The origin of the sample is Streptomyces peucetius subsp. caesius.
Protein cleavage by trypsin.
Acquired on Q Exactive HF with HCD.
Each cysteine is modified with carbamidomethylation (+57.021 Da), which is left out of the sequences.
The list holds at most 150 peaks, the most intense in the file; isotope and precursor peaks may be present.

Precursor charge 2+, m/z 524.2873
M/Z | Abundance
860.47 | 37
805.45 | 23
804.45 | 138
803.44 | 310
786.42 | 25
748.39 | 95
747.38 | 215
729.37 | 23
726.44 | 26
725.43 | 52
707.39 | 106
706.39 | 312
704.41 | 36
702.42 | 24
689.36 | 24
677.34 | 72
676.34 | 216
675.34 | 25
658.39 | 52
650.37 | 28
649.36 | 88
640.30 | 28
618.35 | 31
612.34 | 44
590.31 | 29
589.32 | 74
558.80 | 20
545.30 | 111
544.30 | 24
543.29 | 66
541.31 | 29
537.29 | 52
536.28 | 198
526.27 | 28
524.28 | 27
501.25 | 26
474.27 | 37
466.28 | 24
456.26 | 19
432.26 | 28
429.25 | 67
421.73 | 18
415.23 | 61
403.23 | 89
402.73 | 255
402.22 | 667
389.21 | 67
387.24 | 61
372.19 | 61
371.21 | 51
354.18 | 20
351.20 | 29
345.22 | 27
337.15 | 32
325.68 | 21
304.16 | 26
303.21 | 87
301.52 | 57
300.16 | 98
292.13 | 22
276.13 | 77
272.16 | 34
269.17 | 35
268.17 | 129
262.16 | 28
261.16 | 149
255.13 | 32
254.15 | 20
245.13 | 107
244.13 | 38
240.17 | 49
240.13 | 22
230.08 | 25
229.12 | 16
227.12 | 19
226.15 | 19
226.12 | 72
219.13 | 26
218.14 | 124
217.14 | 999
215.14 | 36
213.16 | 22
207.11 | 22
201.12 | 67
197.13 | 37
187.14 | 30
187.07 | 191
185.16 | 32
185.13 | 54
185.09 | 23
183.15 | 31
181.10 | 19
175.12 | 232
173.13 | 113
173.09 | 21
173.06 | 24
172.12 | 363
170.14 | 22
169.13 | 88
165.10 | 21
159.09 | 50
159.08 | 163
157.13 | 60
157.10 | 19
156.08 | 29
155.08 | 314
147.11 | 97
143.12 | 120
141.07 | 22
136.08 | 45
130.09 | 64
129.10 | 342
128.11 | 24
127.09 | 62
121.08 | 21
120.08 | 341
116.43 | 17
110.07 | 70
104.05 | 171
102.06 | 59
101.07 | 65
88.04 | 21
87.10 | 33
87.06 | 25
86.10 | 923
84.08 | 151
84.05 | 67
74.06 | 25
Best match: MIPGIFQNK
Conf.: almost certain, 99%
Alternative assignments: none found
Molecular formula: C48H78N12O12S
Calculated mass: 1046.5583 Da
Precursor mass error: +1.7 ppm
Share of listed intensity explained: 61%
Organism: Streptomyces peucetius
Neutral mass: 1046.560 Da
Residues the ladder does not order: M1-I2
Peak labels: y1 (147.11), y2 (261.16), y3 (389.21), y4 (536.28), y5 (649.36), y6 (706.39), y7 (803.44), y7^2+ (402.22), b2 (245.13), y1-18 (129.10), y1-17 (130.09), y2-17 (244.13), y3-18 (371.21), y3-17 (372.19), y6-17 (689.36), y7-17 (786.42), a2 (217.14), int PG-28 (127.09), int PG (155.08), int IPG (268.17), int FQ (276.13), int PGIF (415.23), int PGIFQ (543.29), Imm-Q-17 (84.05), Imm-K-17 (84.08), Imm-L/I (86.10), Imm-N (87.06), Imm-Q (101.07), Imm-M (104.05), Imm-F (120.08), Imm-L/I 13C (87.10), Imm-F 13C (121.08), int PG 13C (156.08), a2 13C (218.14), y2 13C (262.16), int IPG 13C (269.17), y7^2+ 13C (402.73), y7^2+ 13C2 (403.23), y4 13C (537.29), int PGIFQ 13C (544.30), y5 13C (650.37), y6 13C (707.39), y7 13C (804.45), y7 13C2 (805.45)